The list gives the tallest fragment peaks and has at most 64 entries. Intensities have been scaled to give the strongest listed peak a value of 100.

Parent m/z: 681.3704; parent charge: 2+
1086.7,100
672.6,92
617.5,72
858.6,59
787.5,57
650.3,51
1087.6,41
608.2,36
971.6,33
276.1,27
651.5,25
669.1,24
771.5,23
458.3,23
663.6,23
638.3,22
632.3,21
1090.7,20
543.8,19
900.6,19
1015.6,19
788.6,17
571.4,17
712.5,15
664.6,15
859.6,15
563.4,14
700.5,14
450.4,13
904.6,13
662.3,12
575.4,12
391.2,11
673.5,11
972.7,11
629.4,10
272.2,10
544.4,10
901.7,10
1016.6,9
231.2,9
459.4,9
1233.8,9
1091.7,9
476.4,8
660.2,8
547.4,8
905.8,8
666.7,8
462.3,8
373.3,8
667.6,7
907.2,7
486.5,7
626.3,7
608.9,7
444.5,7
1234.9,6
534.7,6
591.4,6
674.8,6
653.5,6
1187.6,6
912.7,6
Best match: KFDIAHSLFQR 0.99
PTMs: none
Chemical formula: C63H96N18O16
Mass error: +0.8 ppm
Backbone bonds with an ion: 9 of 10
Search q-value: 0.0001
Source protein: Pentacotripeptide-repeat region of PRORP domain-containing protein (Tb10.389.0260, Q388S7)
Residues: 359-369
Species: Trypanosoma brucei
Neutral mass: 1360.726 Da
Explained peaks:
y3: 450.4
y4: 563.4
y5: 650.3
y6: 787.5
y7: 858.6
y8: 971.6
y9: 1086.7
y9^2: 543.8
y10: 1233.8
y10^2: 617.5
b2: 276.1
b3: 391.2
b5: 575.4
b6: 712.5
b8: 912.7
b10: 1187.6
b3-H2O: 373.3
a4: 476.4
a5: 547.4
a7: 771.5
precursor-H2O^2: 672.6
y5 iso1: 651.5
y6 iso1: 788.6
y7 iso1: 859.6
y8 iso1: 972.7
y9 iso1: 1087.6
y10 iso1: 1234.9

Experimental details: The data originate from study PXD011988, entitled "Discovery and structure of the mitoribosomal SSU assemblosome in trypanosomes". Biological source: Trypanosoma brucei brucei TREU927. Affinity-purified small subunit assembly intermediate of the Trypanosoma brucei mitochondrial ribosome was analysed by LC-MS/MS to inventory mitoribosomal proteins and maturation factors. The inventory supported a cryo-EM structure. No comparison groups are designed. Recorded for this sample: strain: TREU927; material: affinity-purified mitoribosomal small subunit assembly intermediate. The protease used was trypsin. Acquisition was done on LTQ Orbitrap Elite. Fragment tolerance: 0.5 m/z.